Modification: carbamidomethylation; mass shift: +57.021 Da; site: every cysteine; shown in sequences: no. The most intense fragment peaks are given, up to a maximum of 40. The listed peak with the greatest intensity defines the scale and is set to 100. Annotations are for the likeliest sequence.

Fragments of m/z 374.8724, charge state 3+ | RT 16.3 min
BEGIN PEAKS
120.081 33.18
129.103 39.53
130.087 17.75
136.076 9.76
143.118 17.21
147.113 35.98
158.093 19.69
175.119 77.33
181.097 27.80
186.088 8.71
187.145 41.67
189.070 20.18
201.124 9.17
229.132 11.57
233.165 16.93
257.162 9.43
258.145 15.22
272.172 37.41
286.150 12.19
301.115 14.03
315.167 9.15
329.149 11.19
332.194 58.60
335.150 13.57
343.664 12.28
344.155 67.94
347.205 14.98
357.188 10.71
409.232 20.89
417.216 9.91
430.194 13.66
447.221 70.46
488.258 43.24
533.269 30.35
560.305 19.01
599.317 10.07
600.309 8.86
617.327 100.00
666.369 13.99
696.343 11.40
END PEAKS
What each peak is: 158.093 a2+, 175.119 y1+, 186.088 b2+, 272.172 y2+, 409.232 y3+, 417.216 b9-H2O++, 666.369 y6+
Best match: QGLASGSLHPR
Probability correct: 99%
Modifications: none; Calculated mass: 1121.5942 Da; Backbone bonds with an ion: 5 of 10; Observed mass: 1121.595 Da; Order not shown by the fragments: Q1-G2, L3-S5, G6-L8
Probably mixed in: MGLDGQK (2+), giving 147.113 y1+, 189.070 b2+, 332.194 y3+, 447.221 y4+, 560.305 y5+, 617.327 y6+

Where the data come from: Biological source: Moorella thermoacetica ATCC 39073. Protein digestion was performed with trypsin. Spectra from Orbitrap Fusion Lumos, fragmentation method HCD.